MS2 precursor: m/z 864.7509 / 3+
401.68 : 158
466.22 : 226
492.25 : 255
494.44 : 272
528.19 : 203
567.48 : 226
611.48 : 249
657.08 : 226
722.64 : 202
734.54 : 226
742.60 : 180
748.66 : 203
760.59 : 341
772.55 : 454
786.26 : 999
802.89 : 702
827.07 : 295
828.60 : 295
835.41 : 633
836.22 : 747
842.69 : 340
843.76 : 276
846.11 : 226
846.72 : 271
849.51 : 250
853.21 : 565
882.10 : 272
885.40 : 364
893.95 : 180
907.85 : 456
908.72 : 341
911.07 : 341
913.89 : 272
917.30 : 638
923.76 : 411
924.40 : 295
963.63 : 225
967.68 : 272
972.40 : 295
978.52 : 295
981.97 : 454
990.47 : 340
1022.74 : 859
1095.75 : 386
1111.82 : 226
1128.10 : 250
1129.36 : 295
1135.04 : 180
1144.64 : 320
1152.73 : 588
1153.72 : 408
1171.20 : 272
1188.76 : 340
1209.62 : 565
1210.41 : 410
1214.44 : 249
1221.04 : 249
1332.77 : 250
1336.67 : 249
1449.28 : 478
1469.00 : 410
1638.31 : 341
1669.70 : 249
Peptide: QASPETSASPDGSQNLVYETELLR (90%)
Modifications: none
Molecular formula: C109H174N30O43
Bonds covered: 7 of 23
Protein's organism: Homo sapiens
Residues whose order the peaks leave open: Q1-T6, S7-A8, S9-L16, E19-E21
Peaks accounted for:
ion	m/z
y3	401.68
y6	760.59
y7	923.76
y8	1022.74
y16++	911.07
y18++	990.47
b8	772.55
b16++	786.26
b17	1669.70
b17++	835.41
b18++	917.30
b23++	1209.62
y6-H2O	742.60

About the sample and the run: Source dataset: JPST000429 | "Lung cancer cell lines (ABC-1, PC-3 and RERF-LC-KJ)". Sample organism: Homo sapiens. Recorded for this sample: strain: PC-3; material: cells; health: lung adenocarcinoma. Digestion of the proteins employed trypsin. Instrument: LTQ Orbitrap (fragmentation by CID). The fragment scans are low resolution (about ±0.5 m/z).